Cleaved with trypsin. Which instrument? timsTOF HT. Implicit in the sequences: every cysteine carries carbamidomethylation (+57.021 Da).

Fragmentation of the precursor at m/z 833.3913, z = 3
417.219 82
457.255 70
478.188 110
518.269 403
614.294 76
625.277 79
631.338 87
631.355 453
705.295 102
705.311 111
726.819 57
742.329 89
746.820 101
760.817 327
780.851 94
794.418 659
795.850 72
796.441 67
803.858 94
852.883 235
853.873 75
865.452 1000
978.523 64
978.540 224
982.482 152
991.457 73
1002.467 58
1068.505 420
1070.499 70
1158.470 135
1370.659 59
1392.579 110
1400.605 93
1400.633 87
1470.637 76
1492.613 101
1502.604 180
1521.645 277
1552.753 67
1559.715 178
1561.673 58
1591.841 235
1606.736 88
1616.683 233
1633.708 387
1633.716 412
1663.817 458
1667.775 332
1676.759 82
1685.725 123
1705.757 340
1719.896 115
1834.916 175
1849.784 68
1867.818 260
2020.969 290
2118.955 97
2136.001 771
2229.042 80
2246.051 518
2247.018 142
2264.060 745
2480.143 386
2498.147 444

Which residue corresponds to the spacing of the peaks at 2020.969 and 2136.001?
The two peaks differ by 115.032; this matches aspartate (D), residue mass 115.027.

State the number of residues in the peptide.
Its length is 21 residues.

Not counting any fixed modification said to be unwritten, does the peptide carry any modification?
No, none.

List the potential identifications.
AYQDGEDQRDVDQLAYLTNQR, confident, 99%

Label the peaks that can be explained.
417.219 = y3 +NQR | 518.269 = y4 +T | 631.355 = y5 +L | 794.418 = y6 +Y | 865.452 = y7 +A | 978.540 = y8 +L | 1591.841 = y13 | 1719.896 = y14 +Q | 1834.916 = y15 +D | 982.482 = y16²⁺ +E | 2020.969 = y17 +G | 2136.001 = y18 +D | 1068.505 = y18²⁺ | 2264.060 = y19 +Q | 478.188 = b4 | 1392.579 = b12 | 760.817 = b13²⁺ +Q | 1633.708 = b14 +L | 852.883 = b15²⁺ +A | 1867.818 = b16 +Y | 1002.467 = y17-NH3²⁺ | 2118.955 = y18-NH3 | 2246.051 = y19-H2O | 2247.018 = y19-NH3 | 1502.604 = b13-H2O | 1616.683 = b14-NH3 | 1849.784 = b16-H2O | 2498.147 = prec

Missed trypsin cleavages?
n = 1; after R9.